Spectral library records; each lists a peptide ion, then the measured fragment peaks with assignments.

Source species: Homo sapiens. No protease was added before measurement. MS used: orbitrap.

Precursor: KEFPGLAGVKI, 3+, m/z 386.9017
mz 129.103 intens 100
mz 86.097 intens 99 immonium L/I
mz 559.289 intens 72 b5
mz 487.326 intens 52 y5
mz 84.081 intens 45 immonium K-NH3
mz 260.198 intens 41 y2
mz 416.287 intens 38 y4
mz 672.374 intens 34 b6
mz 405.214 intens 22 b3
mz 541.279 intens 13 b5-H2O
mz 654.363 intens 8 b6-H2O
mz 228.172 intens 7 VK internal
mz 412.221 intens 7
mz 268.166 intens 6 PGL internal
mz 359.265 intens 6 y3
mz 243.171 intens 5 y2-NH3
mz 120.082 intens 5 immonium F
mz 531.294 intens 5 a5
mz 644.378 intens 5 a6
mz 542.271 intens 5
mz 374.239 intens 4
mz 238.156 intens 4
mz 525.307 intens 4
mz 147.113 intens 4
mz 237.641 intens 4
mz 444.227 intens 3
mz 155.083 intens 3 PG internal
mz 394.212 intens 3
mz 141.103 intens 3
mz 89.060 intens 3
mz 258.146 intens 3 b2
mz 285.193 intens 3 GVK internal
mz 240.136 intens 3 b2-H2O
mz 356.231 intens 3 AGVK internal
mz 133.086 intens 3
mz 462.237 intens 3
mz 132.103 intens 3 y1
mz 469.315 intens 3
mz 302.151 intens 3 FPG internal
mz 84.044 intens 3 immonium E-H2O
mz 315.168 intens 2
mz 129.066 intens 2 AG internal
mz 398.280 intens 2 y4-H2O
mz 600.412 intens 2 y6
mz 657.434 intens 2 y7
mz 385.226 intens 2
mz 257.248 intens 2
mz 157.134 intens 2 LA-CO internal
mz 231.150 intens 2
mz 431.197 intens 2 EFPG internal
mz 303.203 intens 2
mz 415.241 intens 2
mz 228.134 intens 2 AGV internal
mz 185.130 intens 2 LA internal
mz 101.072 intens 2 AG-CO internal
mz 101.108 intens 1 a1
mz 381.252 intens 1
mz 217.349 intens 1
mz 334.103 intens 1
mz 366.218 intens 1
mz 351.241 intens 1
mz 242.152 intens 1 GLA internal
mz 173.094 intens 1
mz 514.276 intens 1
mz 1097.580 intens 1
mz 251.638 intens 1 b4(2+)
How sure: confident, 99%